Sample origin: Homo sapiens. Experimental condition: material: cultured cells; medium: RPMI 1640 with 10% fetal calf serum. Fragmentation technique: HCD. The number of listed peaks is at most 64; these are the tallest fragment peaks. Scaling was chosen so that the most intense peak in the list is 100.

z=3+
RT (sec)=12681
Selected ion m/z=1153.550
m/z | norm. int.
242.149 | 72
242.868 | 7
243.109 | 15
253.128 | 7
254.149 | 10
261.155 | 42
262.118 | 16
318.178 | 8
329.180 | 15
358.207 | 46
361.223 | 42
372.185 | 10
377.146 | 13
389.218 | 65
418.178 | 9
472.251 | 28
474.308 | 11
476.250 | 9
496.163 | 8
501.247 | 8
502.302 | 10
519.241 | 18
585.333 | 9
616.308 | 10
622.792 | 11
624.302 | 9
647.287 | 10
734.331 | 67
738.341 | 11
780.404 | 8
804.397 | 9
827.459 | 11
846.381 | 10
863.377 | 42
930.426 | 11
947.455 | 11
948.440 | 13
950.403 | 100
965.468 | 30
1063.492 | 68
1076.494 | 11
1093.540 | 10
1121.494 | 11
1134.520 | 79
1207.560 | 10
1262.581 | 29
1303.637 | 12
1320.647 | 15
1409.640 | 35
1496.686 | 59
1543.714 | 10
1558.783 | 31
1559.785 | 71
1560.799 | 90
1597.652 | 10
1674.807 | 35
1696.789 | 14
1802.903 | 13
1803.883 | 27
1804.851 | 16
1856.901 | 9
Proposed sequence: TINFDFNLQNLQNQ[Deamidated]ASLSFQALSESQEENK (leaning, 65%); TINFDFNLQNLQN[Deamidated]QASLSFQALSESQEENK (doubtful, 20%); TINFDFNLQNLQ[Deamidated]NQASLSFQALSESQEENK (doubtful, 10%)
Same sequence; the site is what is uncertain.
Protein: Integrin alpha-2 (ITGA2, P17301) | Location: 892-921
Labelled peaks, taking the likeliest candidate: LQ internal 242.15; QN internal 243.11; y(2)+ 261.16; NF internal 262.12; b(3)+ 329.18; y(3)-H2O+ 372.19; NFD internal 377.15; b(4)+ 476.25; y(4)+ 519.24; y(11)-H2O++ 622.79; y(5)+ 647.29; y(6)+ 734.33; b(6)+ 738.34; y(7)+ 863.38; b(8)-H2O+ 947.46; b(8)-NH3+ 948.44; y(8)+ 950.40; b(8)+ 965.47; y(9)+ 1063.49; b(9)-NH3+ 1076.49; b(9)+ 1093.54; y(10)+ 1134.52; b(10)+ 1207.56; y(11)+ 1262.58; b(11)-NH3+ 1303.64; b(11)+ 1320.65; y(12)+ 1409.64; y(13)+ 1496.69; b(14)-NH3+ 1674.81; y(15)+ 1696.79